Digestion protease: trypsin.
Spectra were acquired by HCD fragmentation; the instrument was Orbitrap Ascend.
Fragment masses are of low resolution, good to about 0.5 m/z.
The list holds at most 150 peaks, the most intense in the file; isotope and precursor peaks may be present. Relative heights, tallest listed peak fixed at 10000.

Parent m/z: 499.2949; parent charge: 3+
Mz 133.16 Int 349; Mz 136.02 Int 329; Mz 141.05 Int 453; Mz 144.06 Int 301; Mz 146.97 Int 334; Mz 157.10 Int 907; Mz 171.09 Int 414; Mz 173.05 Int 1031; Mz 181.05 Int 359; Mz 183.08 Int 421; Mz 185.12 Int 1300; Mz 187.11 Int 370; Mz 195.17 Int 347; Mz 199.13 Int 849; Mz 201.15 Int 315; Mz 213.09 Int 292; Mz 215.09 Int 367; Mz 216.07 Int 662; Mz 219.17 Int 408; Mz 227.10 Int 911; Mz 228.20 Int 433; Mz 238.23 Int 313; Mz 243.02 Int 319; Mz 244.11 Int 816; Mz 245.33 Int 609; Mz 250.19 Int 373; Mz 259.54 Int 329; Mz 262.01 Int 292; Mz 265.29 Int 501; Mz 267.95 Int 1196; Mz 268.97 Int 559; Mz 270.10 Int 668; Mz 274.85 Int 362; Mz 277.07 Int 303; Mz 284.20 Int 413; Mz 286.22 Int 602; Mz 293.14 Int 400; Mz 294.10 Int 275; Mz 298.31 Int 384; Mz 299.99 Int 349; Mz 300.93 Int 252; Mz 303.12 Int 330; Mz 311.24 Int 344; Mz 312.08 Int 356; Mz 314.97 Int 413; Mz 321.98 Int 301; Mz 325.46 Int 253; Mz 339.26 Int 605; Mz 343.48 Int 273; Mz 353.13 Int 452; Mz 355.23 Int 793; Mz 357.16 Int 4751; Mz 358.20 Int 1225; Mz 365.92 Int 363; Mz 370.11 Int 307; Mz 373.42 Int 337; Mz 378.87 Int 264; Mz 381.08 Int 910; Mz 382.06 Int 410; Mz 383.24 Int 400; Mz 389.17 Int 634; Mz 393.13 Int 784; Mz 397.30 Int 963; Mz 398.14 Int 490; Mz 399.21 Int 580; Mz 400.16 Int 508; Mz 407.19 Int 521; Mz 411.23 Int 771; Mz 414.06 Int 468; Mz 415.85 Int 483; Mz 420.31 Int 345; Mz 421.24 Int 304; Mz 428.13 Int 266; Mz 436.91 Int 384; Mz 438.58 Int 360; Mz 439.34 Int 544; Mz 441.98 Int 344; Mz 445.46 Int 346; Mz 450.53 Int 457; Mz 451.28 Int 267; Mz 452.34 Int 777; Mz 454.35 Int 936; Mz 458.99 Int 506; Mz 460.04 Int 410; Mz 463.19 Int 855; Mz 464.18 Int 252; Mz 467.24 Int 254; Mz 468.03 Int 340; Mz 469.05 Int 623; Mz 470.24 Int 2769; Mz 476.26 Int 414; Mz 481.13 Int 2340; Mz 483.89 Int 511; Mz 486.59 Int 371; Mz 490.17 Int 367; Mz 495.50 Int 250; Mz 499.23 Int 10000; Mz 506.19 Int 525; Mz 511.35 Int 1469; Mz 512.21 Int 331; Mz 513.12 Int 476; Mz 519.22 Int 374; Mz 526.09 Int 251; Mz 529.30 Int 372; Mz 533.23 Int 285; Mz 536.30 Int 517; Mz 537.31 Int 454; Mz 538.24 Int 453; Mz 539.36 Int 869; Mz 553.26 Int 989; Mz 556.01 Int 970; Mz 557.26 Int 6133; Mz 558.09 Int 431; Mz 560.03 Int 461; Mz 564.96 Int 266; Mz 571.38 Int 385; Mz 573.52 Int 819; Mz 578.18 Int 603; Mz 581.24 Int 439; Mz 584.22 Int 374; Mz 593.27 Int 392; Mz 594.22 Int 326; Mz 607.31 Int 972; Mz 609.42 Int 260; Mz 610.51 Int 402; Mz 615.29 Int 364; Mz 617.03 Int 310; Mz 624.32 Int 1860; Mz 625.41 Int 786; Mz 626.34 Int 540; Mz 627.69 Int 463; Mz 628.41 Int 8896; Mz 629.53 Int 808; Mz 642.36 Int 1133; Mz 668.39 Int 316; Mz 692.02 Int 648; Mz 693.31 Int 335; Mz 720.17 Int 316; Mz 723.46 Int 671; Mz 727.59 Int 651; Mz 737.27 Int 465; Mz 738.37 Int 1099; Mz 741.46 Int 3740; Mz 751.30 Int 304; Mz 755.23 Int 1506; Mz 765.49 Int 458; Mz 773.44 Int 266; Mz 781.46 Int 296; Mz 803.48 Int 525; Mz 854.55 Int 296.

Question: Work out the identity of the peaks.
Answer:
y1	185.12
b2-NH3	227.10
b2	244.11
y3 or b3	357.16
y9-H2O++	454.35
y9++	463.19
y4 or b4	470.24
y5-H2O	539.36
b5-H2O	553.26
y5	557.26
y5 M+1	558.09
b5	571.38
b6-H2O	624.32
b6-H2O M+1	625.41
y6	628.41
y6 M+1	629.53
b6	642.36
b7-NH3	738.37
y7	741.46
y8	854.55

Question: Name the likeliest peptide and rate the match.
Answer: NEILTAILASLTAR[+10.0083]
Certainty: 0.99
Other contenders: none

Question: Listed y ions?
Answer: y1, y5, y6, y7, y8 and y9.